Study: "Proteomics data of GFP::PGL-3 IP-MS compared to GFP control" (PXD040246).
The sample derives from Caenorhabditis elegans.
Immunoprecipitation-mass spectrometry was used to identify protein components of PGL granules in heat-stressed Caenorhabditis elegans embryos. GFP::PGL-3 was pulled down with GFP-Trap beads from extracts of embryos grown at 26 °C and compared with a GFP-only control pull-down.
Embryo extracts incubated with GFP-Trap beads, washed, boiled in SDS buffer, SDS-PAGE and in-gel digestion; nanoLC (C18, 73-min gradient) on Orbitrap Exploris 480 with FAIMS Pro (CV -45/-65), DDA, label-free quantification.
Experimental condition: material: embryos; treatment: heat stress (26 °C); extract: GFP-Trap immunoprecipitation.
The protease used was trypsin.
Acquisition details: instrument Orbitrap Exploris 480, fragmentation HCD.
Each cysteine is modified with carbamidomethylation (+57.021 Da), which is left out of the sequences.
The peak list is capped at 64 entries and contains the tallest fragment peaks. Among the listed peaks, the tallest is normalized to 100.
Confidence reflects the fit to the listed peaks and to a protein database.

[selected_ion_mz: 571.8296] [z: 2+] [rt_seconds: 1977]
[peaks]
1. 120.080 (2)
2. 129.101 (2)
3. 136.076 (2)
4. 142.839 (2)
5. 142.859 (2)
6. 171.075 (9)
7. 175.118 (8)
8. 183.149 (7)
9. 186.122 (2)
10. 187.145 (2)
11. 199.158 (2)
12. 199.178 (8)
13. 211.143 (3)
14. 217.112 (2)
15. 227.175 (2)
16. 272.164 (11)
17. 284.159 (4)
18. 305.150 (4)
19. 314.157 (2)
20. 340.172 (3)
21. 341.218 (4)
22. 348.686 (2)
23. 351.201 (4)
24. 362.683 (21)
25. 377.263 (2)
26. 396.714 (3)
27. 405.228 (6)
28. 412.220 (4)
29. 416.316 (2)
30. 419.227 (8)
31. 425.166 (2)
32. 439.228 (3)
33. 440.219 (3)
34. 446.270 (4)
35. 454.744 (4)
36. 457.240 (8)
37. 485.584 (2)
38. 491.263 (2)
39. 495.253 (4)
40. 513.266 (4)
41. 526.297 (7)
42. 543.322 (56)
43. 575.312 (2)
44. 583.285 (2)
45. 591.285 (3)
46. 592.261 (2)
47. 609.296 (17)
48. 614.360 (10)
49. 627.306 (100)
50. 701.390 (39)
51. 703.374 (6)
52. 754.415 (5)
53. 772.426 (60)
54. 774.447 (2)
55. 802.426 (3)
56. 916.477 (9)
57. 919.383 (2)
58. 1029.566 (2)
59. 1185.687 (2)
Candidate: ILNVQEVTAR (very likely, 90%)
PTMs: none | Calculated monoisotopic mass: 1141.6455 Da | Error: -0.8 ppm | Bond coverage: 7 of 9 | Protein: Integrin-linked protein kinase homolog pat-4 (pat-4, Q9TZC4) | Species: Caenorhabditis elegans | Residues whose order the peaks leave open: V7-A9
Annotated peaks:
175.118 y1+
199.178 a2+
227.175 b2+
341.218 b3+
446.270 y4+
575.312 y5+
703.374 y6+
916.477 y8+
1029.566 y9+